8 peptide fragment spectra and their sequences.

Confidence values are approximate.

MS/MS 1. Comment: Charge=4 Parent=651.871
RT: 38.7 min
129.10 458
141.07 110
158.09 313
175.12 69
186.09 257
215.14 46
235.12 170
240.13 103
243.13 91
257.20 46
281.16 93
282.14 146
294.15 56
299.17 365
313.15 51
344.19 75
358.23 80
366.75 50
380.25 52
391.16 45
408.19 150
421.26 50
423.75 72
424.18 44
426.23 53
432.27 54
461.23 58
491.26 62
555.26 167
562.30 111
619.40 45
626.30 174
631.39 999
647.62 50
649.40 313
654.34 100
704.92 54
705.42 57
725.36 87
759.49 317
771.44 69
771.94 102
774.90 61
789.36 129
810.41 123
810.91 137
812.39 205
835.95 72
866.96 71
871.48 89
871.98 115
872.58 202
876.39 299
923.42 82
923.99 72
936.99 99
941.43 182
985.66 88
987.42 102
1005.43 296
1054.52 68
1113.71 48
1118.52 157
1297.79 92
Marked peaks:
631.39	y5
129.10	b2++
759.49	y6
158.09	y1-NH3
649.40	y12++
235.12	internal PH
810.91	b15++ M+1
810.41	b15++
871.98	y16++ M+1
771.94	y14++ M+1
654.34	b11++
936.99	y17++
1297.79	y12
871.48	y16++
985.66	y8
358.23	b6-NH3++
423.75	b7-NH3++
835.95	y15++
866.96	b16++
175.12	y1
771.44	y14++
774.90	b14++
705.42	y13-H2O++ M+1
704.92	y13-H2O++
432.27	b7++
426.23	internal PSGAL
380.25	y6++
313.15	internal PSGA
421.26	y3
366.75	b6++
647.62	parent-NH3++++
1113.71	y10
257.20	b2
619.40	b5
Interpretation: KKKPHLMAEDEPSGALLKPLVFR - 99%
Monoisotopic mass: 2603.4621 Da
Bonds covered: 15 of 22
Protein: Probable tubulin polyglutamylase TTLL2 (TTLL2, Q9BWV7)
Taxon: Homo sapiens

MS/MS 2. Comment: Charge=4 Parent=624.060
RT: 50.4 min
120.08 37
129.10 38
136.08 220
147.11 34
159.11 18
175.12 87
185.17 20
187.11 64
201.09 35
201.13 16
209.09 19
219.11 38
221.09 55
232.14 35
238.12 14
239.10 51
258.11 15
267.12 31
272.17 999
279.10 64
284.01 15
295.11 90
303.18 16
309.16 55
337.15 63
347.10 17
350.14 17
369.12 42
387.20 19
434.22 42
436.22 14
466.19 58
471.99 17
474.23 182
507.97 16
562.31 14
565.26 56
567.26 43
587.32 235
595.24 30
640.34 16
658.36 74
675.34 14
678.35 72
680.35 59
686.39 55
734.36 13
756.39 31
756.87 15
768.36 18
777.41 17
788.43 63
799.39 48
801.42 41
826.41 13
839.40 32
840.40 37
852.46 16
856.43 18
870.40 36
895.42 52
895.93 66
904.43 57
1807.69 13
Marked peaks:
272.17	y2
587.32	y5
136.08	Imm-Y
474.23	y4
175.12	y1
895.93	b16-NH3++
279.10	internal YD
337.15	b4-H2O
466.19	b5-H2O
904.43	b16++
686.39	y6
895.42	b16-H2O++
801.42	y7
120.08	Imm-F
870.40	b8-H2O
201.09	internal AE
756.39	y20+++
595.24	b6-H2O
387.20	y3
209.09	b2-H2O
350.14	internal AYD
201.13	internal LS
258.11	internal GAE
756.87	b14-NH3++
Interpretation: EPGAEEKFKEIAEAYDVLSDPR - 90%
Monoisotopic mass: 2492.2071 Da
Bonds covered: 8 of 21
Protein: DnaJ homolog subfamily B member 1 (DNAJB1, P25685)
Taxon: Homo sapiens

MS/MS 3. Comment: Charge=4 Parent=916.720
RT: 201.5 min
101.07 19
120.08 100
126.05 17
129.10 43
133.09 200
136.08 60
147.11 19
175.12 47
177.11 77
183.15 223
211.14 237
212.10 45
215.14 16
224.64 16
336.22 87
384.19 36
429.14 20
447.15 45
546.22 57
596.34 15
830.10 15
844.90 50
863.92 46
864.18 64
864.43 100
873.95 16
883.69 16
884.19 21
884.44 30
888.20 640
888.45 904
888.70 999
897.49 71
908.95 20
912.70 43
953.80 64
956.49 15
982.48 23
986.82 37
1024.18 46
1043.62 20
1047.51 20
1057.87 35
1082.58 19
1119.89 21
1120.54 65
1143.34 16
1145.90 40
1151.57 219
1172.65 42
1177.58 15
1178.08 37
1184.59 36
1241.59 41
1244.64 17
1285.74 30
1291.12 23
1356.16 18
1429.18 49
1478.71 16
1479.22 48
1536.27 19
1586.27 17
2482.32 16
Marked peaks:
888.70	y31++++ M+2
888.45	y31++++ M+1
888.20	y31++++
211.14	b2
183.15	a2
1151.57	y30+++
120.08	Imm-F
336.22	y6++
897.49	y8-H2O
1120.54	y19++
844.90	y15++
1429.18	y24++
1479.22	y25++ M+1
175.12	y1
1241.59	y21++
384.19	internal PNAT
982.48	y17++
1291.12	y22++
908.95	y16++
1082.58	b10
1478.71	y25++
596.34	internal PNATLV
Interpretation: IPPNATLVFEVELFEFKGEDLTEEEDGGIIRR selected as M+1 - 90%
Monoisotopic mass: 3661.8516 Da
Bonds covered: 12 of 31
Protein: Peptidyl-prolyl cis-trans isomerase FKBP4 (FKBP4, Q02790)
Taxon: Homo sapiens

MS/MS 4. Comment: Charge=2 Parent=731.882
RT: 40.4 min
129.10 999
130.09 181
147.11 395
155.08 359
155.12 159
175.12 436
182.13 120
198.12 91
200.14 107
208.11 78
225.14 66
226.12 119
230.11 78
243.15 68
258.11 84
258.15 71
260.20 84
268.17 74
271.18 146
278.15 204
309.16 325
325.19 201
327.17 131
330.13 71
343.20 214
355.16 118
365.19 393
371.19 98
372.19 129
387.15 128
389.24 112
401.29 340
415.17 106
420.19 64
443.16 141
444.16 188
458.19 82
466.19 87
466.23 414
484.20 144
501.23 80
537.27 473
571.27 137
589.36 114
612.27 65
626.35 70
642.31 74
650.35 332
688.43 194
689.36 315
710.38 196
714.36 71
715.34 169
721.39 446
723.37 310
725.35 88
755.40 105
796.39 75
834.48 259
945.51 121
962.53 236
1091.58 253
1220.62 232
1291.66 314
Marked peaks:
129.10	y1-H2O
537.27	y5
721.39	y7
466.23	y4
147.11	y1
365.19	y3
650.35	y6
1291.66	y12
723.37	parent-NH3++
834.48	y8
1091.58	y10
962.53	y9
1220.62	y11
278.15	y2
130.09	y1-NH3
484.20	b4-NH3
387.15	internal EEQ
945.51	y9-NH3
226.12	b2-NH3
355.16	b3-NH3
371.19	internal EQL
725.35	b6-NH3
258.11	internal EQ
458.19	internal AEEQ
501.23	b4
230.11	internal EQ-CO
330.13	internal AEE
243.15	b2
225.14	b2-H2O
612.27	b5-NH3
Interpretation: [Carbamyl]-KAEEQLALATSMK - 99%
Monoisotopic mass: 1461.7497 Da
Bonds covered: 12 of 12
Protein: Neutrophil cytosol factor 2 (NCF2, P19878)
Taxon: Homo sapiens

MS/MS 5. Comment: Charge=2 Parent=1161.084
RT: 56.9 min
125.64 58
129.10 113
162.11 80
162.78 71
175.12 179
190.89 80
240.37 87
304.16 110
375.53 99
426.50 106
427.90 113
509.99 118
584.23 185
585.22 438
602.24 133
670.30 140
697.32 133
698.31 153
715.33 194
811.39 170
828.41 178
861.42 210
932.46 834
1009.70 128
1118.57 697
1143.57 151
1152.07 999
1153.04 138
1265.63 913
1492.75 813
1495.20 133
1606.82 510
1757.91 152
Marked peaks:
1152.07	parent-NH3++
1265.63	y11
932.46	y8
1492.75	y13
1118.57	y10
585.22	b5-NH3
861.42	y7
715.33	b6
584.23	b5-H2O
175.12	y1
828.41	b7
811.39	b7-NH3
698.31	b6-NH3
697.32	b6-H2O
602.24	b5
304.16	y2
Interpretation: QDKDDIINIFSVASGHLYER selected as M+1 - 90%
Monoisotopic mass: 2319.1495 Da
Bonds covered: 9 of 19
Protein: UDP-glucose:glycoprotein glucosyltransferase 1 (UGGT1, Q9NYU2)
Taxon: Homo sapiens

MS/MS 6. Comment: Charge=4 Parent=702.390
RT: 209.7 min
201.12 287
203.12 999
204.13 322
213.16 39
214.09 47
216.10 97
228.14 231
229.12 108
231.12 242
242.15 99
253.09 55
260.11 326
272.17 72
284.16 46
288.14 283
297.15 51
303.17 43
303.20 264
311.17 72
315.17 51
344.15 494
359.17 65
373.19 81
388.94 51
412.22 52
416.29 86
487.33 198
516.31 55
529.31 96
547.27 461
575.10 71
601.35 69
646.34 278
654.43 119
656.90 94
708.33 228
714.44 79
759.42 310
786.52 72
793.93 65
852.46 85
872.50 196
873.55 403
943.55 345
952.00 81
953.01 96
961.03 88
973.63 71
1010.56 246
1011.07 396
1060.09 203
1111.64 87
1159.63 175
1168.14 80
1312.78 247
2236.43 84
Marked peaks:
203.12	a2
1011.07	y19++ M+1
260.11	internal MGA
204.13	y2
201.12	internal TV
288.14	b3
303.20	y3
1312.78	y13
1010.56	y19++
231.12	b2
228.14	internal LN
1060.09	y20++
487.33	y5
229.12	internal VE
242.15	internal GAL
216.10	internal NT
656.90	y13++
961.03	y18++
416.29	y4
373.19	internal MGAL
359.17	b4
253.09	internal HD
297.15	internal NTV-H2O
315.17	internal NTV
213.16	internal VL
Interpretation: VMGALNTVVENLHDPDKVSSVLALVGK selected as M+1 - 85%; or other - 15%
Monoisotopic mass: 2804.5106 Da
Bonds covered: 11 of 26
Protein: Cytoglobin (CYGB, Q8WWM9)
Taxon: Homo sapiens

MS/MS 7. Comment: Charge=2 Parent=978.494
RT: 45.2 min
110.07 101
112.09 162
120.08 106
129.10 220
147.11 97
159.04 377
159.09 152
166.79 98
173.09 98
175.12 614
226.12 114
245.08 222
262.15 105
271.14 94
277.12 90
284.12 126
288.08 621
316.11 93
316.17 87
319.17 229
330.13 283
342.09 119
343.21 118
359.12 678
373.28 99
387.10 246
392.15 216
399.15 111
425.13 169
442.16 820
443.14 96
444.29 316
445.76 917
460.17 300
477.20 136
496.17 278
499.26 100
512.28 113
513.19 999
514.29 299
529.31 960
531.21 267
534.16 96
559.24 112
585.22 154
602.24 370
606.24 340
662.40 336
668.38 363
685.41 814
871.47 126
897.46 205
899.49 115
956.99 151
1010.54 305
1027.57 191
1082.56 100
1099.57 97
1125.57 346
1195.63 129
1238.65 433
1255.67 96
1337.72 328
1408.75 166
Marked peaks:
513.19	b5-H2O
529.31	y5
442.16	b4-H2O
685.41	y6
359.12	b3
288.08	b2
175.12	y1
1238.65	y11-NH3
159.04	b1
602.24	b6
668.38	y6-NH3
1125.57	y10-NH3
1337.72	y12-NH3
1010.54	y9-NH3
460.17	b4
514.29	y9++
531.21	b5
319.17	y3
897.46	y8-NH3
1027.57	y9
1408.75	y13-NH3
112.09	Imm-R-NH3
899.49	y17++
512.28	y5-NH3
262.15	y2
499.26	internal LNDR
173.09	internal AT
1255.67	y11
Interpretation: [Carbamyl]-DEATAAVIDLNDRPIGSR - 99%
Monoisotopic mass: 1954.9708 Da
Bonds covered: 13 of 17
Protein: RNA-binding protein 12 (RBM12, Q9NTZ6)
Taxon: Homo sapiens

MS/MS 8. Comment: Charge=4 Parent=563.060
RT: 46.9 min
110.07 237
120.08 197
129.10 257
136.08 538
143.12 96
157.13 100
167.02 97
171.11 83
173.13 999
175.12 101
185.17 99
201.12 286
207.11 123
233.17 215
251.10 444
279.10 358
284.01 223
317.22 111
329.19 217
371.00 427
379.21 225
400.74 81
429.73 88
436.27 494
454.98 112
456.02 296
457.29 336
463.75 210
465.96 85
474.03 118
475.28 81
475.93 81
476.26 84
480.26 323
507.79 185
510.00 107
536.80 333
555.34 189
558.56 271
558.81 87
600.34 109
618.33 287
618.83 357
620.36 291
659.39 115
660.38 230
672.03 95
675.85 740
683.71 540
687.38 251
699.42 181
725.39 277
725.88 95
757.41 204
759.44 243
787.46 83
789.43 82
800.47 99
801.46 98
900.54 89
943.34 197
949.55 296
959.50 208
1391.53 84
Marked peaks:
173.13	a2
675.85	y11++
683.71	y17+++
136.08	Imm-Y
251.10	internal DY-CO
279.10	internal DY
618.83	y10++ M+1
457.29	y4
536.80	y9++
480.26	y8++
620.36	y5
618.33	y10++
201.12	b2
725.39	y12++
558.56	parent-H2O++++
687.38	b6
110.07	Imm-H
379.21	y6++
329.19	y3
959.50	y8
757.41	y6
507.79	b9++
659.39	a6
175.12	y1
800.47	b7
429.73	y7++
558.81	parent-NH3++++
400.74	b7++
Interpretation: SISRKDLVDYITTHYKGPR - 99%
Monoisotopic mass: 2248.1964 Da
Bonds covered: 13 of 18
Protein: Mitochondrial-processing peptidase subunit beta (PMPCB, O75439)
Taxon: Homo sapiens

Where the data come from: In terms of species, the sample is from Homo sapiens. Protease used: trypsin. MS/MS fragmentation: HCD.